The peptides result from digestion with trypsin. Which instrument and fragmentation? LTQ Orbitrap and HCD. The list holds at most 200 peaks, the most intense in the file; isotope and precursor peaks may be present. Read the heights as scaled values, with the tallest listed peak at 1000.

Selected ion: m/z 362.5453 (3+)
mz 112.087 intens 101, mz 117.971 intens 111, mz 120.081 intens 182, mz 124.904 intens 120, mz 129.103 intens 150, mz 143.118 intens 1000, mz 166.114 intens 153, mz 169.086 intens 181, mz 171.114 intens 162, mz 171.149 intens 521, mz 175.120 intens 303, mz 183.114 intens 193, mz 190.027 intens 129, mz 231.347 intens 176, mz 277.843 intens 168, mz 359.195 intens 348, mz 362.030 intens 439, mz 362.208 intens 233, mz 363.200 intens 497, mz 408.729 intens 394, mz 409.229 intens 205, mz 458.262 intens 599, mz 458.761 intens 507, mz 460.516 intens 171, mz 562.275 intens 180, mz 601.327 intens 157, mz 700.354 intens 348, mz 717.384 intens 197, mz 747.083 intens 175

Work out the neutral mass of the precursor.
1084.614 Da, i.e. (m/z − 1.00728) × 3.

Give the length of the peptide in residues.
9 residues.

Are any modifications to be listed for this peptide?
No, there is none to report.

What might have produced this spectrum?
AVVVAWERR
How sure: 99%

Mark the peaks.
imm R-17 (112.087), a2 (143.118), y2^2 (166.114), b2 (171.114), y1 (175.120), y5^2 (359.195), y6^2 (408.729), y6^2+i (409.229), y7^2 (458.262), y7^2+i (458.761), y5-17 (700.354), y5 (717.384)

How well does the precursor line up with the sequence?
The theoretical m/z is 362.5453, which gives an error of -0.1 ppm.

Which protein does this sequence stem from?
Vacuolar protein sorting-associated protein 16 homolog (VPS16, Q9H269), residues 280 to 288.

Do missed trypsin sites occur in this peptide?
1 missed: after R8.